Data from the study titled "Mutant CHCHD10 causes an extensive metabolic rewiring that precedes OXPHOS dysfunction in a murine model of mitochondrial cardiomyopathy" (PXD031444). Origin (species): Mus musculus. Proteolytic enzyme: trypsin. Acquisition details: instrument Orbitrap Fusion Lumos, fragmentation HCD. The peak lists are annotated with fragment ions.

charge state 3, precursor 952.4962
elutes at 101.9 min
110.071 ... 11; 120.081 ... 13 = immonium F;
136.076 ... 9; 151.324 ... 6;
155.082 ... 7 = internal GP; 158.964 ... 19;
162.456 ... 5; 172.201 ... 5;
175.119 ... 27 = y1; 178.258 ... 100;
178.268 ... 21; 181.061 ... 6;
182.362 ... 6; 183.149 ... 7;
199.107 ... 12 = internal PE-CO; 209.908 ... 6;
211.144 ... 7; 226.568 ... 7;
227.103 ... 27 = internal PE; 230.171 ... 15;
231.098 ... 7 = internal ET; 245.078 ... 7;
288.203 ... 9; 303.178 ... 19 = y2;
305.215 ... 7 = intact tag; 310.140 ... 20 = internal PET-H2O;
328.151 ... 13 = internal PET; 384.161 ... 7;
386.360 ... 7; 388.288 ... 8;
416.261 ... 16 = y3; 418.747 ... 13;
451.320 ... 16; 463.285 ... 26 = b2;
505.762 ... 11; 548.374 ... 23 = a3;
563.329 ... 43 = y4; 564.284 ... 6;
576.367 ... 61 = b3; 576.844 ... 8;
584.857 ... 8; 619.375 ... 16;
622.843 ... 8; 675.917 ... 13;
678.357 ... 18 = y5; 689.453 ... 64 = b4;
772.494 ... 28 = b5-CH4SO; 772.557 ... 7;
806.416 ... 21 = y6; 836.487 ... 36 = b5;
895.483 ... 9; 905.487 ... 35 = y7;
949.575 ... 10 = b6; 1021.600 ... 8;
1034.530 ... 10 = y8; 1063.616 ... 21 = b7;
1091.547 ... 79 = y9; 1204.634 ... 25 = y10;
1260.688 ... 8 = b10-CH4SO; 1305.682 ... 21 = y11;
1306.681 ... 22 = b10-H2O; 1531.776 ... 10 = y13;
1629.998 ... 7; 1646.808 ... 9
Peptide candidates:
1. [TMTpro]-TGILM[Oxidation]LNM[Oxidation]GGPETLGEVQDFLQR [high, 99%]
Modifications: a TMTpro tag on the N-terminus, oxidation on M5 and oxidation on M8
Elemental formula: C117[13C]7H204N30[15N]2O40S2
Error: +4.8 ppm
Matched intensity: 64%
Cleavages seen: 18 of 22
Organism: Mus musculus
Order not shown by the fragments: T1-G2, M8-G10, P11-E12